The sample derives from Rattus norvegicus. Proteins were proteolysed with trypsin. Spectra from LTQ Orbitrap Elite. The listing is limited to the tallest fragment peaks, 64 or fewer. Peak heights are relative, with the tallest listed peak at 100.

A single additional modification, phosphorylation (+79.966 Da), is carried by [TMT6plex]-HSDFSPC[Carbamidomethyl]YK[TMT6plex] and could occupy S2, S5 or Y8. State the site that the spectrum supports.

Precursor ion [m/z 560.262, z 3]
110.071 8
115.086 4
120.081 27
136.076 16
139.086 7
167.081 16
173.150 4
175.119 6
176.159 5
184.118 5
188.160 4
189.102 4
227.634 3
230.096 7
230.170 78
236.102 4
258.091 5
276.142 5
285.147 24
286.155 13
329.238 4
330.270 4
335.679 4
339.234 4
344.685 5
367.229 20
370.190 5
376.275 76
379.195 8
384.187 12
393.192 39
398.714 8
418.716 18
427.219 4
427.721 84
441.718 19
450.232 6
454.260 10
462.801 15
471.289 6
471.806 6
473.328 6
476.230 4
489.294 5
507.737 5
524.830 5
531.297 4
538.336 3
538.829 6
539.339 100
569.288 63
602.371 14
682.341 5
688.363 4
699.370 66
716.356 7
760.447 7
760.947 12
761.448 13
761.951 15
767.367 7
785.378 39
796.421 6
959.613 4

Ion(s) b3++ at 285.147, b2 at 454.260 and b3 at 569.288: match for S5, no match for S2. y4++ at 398.714, y2 at 539.339 and y3 at 699.370 can be explained by S5 but not by Y8. The modification is located at S5, i.e. [TMT6plex]-HSDFS[Phospho]PC[Carbamidomethyl]YK[TMT6plex].

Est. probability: 99%
Fragment matches:
539.34 → y2
230.17 → cleaved tag
376.28 → y1
699.37 → y3
569.29 → b3
393.19 → b5-H3PO4++
785.38 → b5-H3PO4
120.08 → imm. F
285.15 → b3++
367.23 → b1
441.72 → b6-H3PO4++
136.08 → imm. Y
454.26 → b2
110.07 → imm. H
398.71 → y4++
230.10 → internal PC[Carbamidomethyl]-CO
716.36 → b4
796.42 → y4
276.14 → b3-H2O++
682.34 → y3-NH3
258.09 → internal PC[Carbamidomethyl]
184.12 → b1++
688.36 → a4
339.23 → a1
227.63 → b2++